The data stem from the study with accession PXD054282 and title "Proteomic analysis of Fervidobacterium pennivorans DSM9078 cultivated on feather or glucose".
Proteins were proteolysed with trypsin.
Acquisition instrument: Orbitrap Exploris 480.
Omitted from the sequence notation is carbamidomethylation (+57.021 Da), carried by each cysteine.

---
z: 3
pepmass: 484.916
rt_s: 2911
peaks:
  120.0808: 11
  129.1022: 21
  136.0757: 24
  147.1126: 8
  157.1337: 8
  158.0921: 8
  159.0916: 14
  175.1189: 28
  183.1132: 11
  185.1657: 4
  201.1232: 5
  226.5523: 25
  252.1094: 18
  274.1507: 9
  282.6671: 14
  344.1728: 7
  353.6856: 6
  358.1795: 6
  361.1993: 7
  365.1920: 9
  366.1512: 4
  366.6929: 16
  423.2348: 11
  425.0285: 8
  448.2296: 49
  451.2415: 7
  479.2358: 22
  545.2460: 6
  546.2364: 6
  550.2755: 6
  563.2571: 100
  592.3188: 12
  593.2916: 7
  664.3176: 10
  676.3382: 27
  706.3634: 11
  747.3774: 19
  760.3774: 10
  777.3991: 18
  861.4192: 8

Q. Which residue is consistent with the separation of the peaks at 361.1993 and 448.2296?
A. Subtraction gives 87.0303, which matches the residue mass of serine (S) (87.0320).

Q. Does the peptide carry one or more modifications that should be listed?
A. Yes. On the peptide: deamidation on N9.

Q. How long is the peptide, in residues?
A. It contains 12 residues.

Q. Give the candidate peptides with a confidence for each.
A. INHNINALN[Deamidated]SWR (secure)

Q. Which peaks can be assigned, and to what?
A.
mz,ion
563.2571,y4
448.2296,y3
175.1189,y1
676.3382,y5
479.2358,b4
747.3774,y6
252.1094,int(NH)
777.3991,b7
159.0916,immonium W
592.3188,b5
706.3634,b6
760.3774,b7-NH3
365.1920,b3
158.0921,y1-NH3
861.4192,y7
451.2415,a4
344.1728,y2-NH3
361.1993,y2
353.6856,b6²⁺
545.2460,y4-H2O
366.1512,int(NHN)

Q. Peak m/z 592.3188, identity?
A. The ion b5 gives the peak at m/z 592.3188; it corresponds to the first 5 residues (INHNI), charge 1+.